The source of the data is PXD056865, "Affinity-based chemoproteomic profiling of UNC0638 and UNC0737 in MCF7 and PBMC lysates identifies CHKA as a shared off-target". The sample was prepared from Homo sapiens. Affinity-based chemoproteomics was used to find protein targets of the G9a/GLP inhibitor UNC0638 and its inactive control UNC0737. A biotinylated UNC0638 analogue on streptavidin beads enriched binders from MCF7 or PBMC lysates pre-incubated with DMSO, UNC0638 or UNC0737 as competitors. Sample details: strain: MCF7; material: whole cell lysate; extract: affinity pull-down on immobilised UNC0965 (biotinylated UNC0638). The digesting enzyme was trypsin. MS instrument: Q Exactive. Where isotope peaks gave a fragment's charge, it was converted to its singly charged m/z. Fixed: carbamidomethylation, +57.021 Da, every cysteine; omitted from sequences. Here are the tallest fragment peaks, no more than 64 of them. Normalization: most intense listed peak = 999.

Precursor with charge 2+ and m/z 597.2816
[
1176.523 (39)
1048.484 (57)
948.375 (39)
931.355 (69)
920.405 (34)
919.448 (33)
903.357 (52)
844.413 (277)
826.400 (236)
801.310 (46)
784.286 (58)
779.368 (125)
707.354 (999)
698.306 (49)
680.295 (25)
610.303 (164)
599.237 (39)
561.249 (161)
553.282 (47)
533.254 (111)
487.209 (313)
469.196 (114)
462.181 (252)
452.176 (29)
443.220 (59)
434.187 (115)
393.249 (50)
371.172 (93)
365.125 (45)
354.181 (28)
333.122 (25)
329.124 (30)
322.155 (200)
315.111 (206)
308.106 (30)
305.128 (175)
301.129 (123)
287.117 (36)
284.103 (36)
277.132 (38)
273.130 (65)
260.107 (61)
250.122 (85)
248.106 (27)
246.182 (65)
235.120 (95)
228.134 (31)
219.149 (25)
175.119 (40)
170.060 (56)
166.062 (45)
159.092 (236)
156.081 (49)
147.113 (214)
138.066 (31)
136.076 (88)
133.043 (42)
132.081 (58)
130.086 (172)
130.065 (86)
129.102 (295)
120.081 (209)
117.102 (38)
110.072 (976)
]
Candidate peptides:
- WYHPGCFVK	very strong
Mods: only the fixed ones; Bonds covered: 7 of 8; Protein's organism: Homo sapiens; Precursor neutral mass: 1192.549 Da; Order not shown by the fragments: W1-Y2
Peak identities:
mz,ion
110.072,imm(H)
120.081,imm(F)
129.102,y1-H2O+
130.086,y1-NH3+
133.043,imm(C(cam))
136.076,imm(Y)
147.113,y1+
159.092,imm(W)
235.120,internal HP
246.182,y2+
301.129,internal YH
308.106,internal CF
315.111,internal PGC
322.155,a2+
354.181,y6++
365.125,internal GCF
393.249,y3+
462.181,internal PGCF
469.196,b3-H2O+
487.209,b3+
553.282,y4+
561.249,internal PGCFV
610.303,y5+
707.354,y6+
801.310,b6+
844.413,y7+
948.375,b7+